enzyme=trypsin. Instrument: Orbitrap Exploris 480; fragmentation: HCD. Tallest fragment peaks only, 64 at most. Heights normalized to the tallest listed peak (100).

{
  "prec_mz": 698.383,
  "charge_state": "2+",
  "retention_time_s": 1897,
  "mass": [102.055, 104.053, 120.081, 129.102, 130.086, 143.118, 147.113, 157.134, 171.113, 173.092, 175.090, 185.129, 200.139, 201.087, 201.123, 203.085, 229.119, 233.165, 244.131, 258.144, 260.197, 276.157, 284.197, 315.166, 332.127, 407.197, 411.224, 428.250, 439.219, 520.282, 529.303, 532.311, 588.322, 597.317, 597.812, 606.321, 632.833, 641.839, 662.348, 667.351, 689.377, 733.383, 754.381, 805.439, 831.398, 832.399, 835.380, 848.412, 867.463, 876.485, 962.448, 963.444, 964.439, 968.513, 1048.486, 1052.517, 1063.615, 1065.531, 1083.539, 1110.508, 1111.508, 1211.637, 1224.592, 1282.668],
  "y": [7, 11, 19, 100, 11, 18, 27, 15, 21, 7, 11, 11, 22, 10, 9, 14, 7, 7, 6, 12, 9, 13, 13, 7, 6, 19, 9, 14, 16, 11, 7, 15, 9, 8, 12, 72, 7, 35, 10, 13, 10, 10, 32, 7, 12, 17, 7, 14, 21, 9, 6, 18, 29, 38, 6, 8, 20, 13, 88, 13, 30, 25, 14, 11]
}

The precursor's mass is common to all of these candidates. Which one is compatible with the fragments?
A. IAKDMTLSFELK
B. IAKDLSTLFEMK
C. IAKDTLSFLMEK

IAKDTLSFLMEK, choice C. Matches (b and y ions) = 10 for A, 11 for B and 17 for C.

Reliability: very strong
Peak labels: imm(E) (102.055) | imm(M) (104.053) | imm(F) (120.081) | y1-18 (129.102) | y1-17 (130.086) | y1 (147.113) | a2 (157.134) | b2 (185.129) | internal AK (200.139) | internal LS (201.123) | internal KD (244.131) | y2-18 (258.144) | y2 (276.157) | internal AKD (315.166) | y3 (407.197) | b4-17 (411.224) | b4 (428.250) | y4 (520.282) | b5 (529.303) | y10-18^2 (597.317) | y10-17^2 (597.812) | y10^2 (606.321) | y11-18^2 (632.833) | y11^2 (641.839) | y5 (667.351) | precursor-18^2 (689.377) | y6 (754.381) | y7 (867.463) | b8 (876.485) | y8 (968.513) | y9-18 (1065.531) | y9 (1083.539) | y10 (1211.637) | y11 (1282.668)